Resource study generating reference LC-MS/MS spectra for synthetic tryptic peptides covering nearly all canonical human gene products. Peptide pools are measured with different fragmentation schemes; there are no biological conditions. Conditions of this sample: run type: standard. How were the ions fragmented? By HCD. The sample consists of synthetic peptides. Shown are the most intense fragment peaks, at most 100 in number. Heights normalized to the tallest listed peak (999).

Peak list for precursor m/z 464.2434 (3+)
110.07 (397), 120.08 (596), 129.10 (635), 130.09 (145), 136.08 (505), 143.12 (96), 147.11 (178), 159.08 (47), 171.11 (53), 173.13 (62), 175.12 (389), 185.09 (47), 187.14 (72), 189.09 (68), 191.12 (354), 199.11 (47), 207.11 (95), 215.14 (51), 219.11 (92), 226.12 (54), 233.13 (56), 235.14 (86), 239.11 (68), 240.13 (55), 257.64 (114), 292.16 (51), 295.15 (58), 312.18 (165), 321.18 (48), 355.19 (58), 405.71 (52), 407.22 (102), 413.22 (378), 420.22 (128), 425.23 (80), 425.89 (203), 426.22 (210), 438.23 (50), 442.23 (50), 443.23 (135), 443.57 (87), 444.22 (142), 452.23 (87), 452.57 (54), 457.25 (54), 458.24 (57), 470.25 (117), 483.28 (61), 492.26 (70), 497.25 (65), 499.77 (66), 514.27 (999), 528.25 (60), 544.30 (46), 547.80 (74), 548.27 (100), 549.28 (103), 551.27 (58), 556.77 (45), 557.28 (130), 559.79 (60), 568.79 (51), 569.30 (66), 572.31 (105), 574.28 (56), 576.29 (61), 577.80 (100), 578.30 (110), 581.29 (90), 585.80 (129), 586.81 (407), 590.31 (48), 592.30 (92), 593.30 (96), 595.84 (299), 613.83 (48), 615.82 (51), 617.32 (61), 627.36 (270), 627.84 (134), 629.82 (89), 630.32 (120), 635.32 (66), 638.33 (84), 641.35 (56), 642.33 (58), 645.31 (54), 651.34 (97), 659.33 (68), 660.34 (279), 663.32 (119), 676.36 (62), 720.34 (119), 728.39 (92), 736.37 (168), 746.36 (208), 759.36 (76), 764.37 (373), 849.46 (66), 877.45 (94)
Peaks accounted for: imm. H (110.07), imm. F (120.08), y1 (175.12), int(TL-CO) (187.14), int(ST) (189.09), a2 (191.12), y3++ (207.11), int(TL) (215.14), b2 (219.11), int(TH) (239.11), y4++ (257.64), y2-NH3 (295.15), y2 (312.18), y3 (413.22), y8-NH3++ (443.23), parent-H2O+++ (458.24), y4-NH3 (497.25), y4 (514.27), b5 (576.29), y10-H2O++ (577.80), y10-NH3++ (578.30), y10++ (586.81), y5 (627.36), a6 (635.32), b6-H2O (645.31), y11-H2O++ (651.34), y11++ (660.34), b6 (663.32), a7 (736.37), b7-H2O (746.36), b7 (764.37), a8 (849.46), b8 (877.45)
Shortlist: {"AFNRSSTLTTHR": "firm, 99%"}
Calculated monoisotopic mass: 1389.7113 Da | Precursor mass error: -2.1 ppm | Matched intensity: 50%